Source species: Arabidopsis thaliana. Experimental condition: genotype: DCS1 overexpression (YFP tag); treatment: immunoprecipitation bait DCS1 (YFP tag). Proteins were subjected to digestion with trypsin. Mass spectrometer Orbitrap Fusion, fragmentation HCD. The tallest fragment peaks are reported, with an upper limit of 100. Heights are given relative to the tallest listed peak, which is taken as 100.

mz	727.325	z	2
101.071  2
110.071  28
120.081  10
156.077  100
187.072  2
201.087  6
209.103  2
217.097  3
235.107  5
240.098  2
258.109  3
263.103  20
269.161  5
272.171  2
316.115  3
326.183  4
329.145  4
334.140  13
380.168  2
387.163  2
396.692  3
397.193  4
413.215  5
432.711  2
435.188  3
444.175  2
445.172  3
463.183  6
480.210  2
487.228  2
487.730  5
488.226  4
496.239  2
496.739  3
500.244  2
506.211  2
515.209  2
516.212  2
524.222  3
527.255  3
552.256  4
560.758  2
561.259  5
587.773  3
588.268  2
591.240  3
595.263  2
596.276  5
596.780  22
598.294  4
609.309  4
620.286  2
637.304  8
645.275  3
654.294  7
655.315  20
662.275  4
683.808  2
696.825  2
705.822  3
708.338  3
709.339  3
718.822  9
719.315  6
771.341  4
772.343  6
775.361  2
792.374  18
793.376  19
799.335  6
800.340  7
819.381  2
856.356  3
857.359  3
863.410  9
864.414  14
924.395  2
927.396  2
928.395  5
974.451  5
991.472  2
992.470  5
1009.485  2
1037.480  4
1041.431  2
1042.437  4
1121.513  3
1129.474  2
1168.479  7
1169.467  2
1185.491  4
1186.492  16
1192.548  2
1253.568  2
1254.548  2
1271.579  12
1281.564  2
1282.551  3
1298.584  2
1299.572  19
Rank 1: FDAEQAHGANSGIH (prob. 99%)
PTMs: none
Molecular formula: C61H88N20O22
Calculated monoisotopic mass: 1452.6382 Da
Matched intensity: 58%
Backbone bonds with an ion: 12 of 13
Peptide ends: one end was not made by the enzyme
Peak labels: 101.07 imm(Q) | 110.07 imm(H) | 120.08 imm(F) | 156.08 y1 | 187.07 internal DA | 201.09 internal AE | 209.10 internal AH | 235.11 a2 | 240.10 internal EQ-H2O | 258.11 internal EQ | 263.10 b2 | 269.16 y2 | 316.12 internal DAE | 326.18 y3 | 329.15 internal AEQ | 334.14 b3 | 380.17 internal HGAN | 396.69 y8(2+) | 413.22 y4 | 435.19 a4 | 444.18 internal DAEQ | 445.17 b4-H2O | 463.18 b4 | 487.23 y10-H2O(2+) | 487.73 y10-NH3(2+) | 496.24 y10(2+) | 527.26 y5 | 560.76 y11(2+) | 591.24 b5 | 596.28 y12(2+) | 598.29 y6 | 637.30 y7-H2O | 645.28 y13-NH3(2+) | 655.32 y7 | 662.28 b6 | 771.34 a7 | 792.37 y8 | 799.34 b7 | 856.36 b8 | 863.41 y9 | 927.40 b9 | 974.45 y10-NH3 | 991.47 y10 | 1041.43 b10 | 1185.49 b12 | 1298.58 b13